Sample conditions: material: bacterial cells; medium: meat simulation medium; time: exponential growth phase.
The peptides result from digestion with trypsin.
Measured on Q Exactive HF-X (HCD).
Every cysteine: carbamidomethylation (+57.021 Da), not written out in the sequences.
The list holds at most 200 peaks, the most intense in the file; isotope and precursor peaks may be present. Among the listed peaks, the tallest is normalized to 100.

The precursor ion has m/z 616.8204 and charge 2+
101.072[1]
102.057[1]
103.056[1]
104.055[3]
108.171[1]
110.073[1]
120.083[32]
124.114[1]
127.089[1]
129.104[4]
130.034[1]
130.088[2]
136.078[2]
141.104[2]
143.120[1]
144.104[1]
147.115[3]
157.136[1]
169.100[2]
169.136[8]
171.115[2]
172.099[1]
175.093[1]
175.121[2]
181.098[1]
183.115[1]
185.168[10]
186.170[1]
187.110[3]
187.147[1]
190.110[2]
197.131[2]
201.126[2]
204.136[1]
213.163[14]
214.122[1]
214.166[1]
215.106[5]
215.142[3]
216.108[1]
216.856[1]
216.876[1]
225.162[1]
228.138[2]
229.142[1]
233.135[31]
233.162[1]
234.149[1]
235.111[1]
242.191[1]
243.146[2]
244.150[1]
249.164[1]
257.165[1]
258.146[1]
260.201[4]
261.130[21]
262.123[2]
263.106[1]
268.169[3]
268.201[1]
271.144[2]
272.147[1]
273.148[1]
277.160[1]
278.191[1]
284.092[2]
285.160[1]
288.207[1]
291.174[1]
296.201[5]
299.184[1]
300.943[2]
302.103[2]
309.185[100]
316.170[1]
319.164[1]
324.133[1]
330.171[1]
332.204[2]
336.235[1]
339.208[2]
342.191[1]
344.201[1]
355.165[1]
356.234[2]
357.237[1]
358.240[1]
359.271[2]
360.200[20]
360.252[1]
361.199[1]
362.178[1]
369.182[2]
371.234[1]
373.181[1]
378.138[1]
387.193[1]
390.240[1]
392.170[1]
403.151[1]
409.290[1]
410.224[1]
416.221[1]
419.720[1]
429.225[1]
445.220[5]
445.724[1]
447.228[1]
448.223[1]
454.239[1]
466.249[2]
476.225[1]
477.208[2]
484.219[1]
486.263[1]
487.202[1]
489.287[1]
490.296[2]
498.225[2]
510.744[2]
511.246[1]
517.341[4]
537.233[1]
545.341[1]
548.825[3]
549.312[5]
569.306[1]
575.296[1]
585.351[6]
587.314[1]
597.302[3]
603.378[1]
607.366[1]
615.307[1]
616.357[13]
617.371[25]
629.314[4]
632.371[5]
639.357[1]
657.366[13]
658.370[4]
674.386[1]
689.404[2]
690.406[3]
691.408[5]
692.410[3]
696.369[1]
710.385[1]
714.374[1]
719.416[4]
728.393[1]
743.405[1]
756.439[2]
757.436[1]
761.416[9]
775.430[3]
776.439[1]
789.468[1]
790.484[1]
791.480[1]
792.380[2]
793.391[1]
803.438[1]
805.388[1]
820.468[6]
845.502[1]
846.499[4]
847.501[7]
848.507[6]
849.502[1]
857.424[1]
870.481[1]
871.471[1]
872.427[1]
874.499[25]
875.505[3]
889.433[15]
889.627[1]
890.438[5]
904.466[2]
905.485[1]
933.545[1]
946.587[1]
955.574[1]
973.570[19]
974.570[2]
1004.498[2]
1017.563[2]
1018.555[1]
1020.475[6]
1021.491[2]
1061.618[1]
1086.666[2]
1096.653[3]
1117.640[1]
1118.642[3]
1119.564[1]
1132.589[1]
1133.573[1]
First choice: IVMPYYGYAR
Probability correct: 0.90
Molecular formula: C59H85N13O14S
Theoretical neutral mass: 1231.6060 Da
Intensity explained: 11%
Cleavages seen: 6 of 9
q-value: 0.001
Species: Brochothrix thermosphacta
Cleavage: one end was not made by the enzyme
Residues whose order the peaks leave open: I1-V2, G7-A9
Assignments:
104.055	imm. M
136.078	imm. Y
175.121	y1
185.168	a2
186.170	a2 isotope
213.163	b2
214.166	b2 isotope
344.201	b3
445.220	y7^2
445.724	y7^2 isotope
466.249	y4
510.744	y8^2
511.246	y8^2 isotope
629.314	y5
792.380	y6
889.433	y7
890.438	y7 isotope
1020.475	y8